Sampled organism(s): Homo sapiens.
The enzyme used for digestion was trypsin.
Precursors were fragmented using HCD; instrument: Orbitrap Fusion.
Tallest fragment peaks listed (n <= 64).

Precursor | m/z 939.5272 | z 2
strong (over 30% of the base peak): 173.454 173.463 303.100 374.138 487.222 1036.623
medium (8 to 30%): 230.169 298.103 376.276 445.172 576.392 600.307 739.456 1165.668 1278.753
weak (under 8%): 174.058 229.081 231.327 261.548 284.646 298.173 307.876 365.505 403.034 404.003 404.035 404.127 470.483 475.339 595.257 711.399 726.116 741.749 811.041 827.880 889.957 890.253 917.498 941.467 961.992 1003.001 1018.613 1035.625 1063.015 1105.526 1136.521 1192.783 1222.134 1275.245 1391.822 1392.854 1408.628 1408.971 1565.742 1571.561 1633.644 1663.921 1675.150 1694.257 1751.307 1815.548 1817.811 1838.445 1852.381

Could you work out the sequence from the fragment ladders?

The neutral mass is 1877.040 Da for the 2+ precursor at m/z 939.5272.

y-ion ladder, read starting at the C-terminus, from H2O plus a proton (19.018):
y1 376.276: +357.258 = K(+229.16)
y2 475.339: +99.063 = V
y3 576.392: +101.053 = T
y4 739.456: +163.064 = Y
y? 1036.623: +297.167 = residues left unassigned
y? 1165.668: +129.045 = E
y? 1278.753: +113.085 = L/I
What remains between the final y ion and the whole peptide (MH+)? 599.29 = residues left unassigned

Take a proton (1.007) as the start and read the b series from the N-terminus:
b1 174.058: +173.051 = M with the terminal +42.01
b2 303.100: +129.042 = E
b3 374.138: +71.038 = A
b4 487.222: +113.084 = L/I
b5 600.307: +113.085 = L/I

Reading, N- to C-terminus: [+42.0106]-MEALLLE<gap 297.167>YTVK[+229.1629] (unresolved stretches are given as masses). I and L are not distinguished.

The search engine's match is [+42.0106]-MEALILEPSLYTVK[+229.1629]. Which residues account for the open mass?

PSL accounts for the 297.167 gap (calc. 297.169).
The peptide's calculated mass is 1877.042 Da.

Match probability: 99%
Annotated peaks:
| m/z | ion |
|---|---|
| 376.276 | y1 |
| 475.339 | y2 |
| 576.392 | y3 |
| 739.456 | y4 |
| 1036.623 | y7 |
| 1165.668 | y8 |
| 1278.753 | y9 |
| 174.058 | b1 |
| 303.100 | b2 |
| 374.138 | b3 |
| 487.222 | b4 |
| 600.307 | b5 |
| 1018.613 | y7-H2O |
| 230.169 | cleaved tag |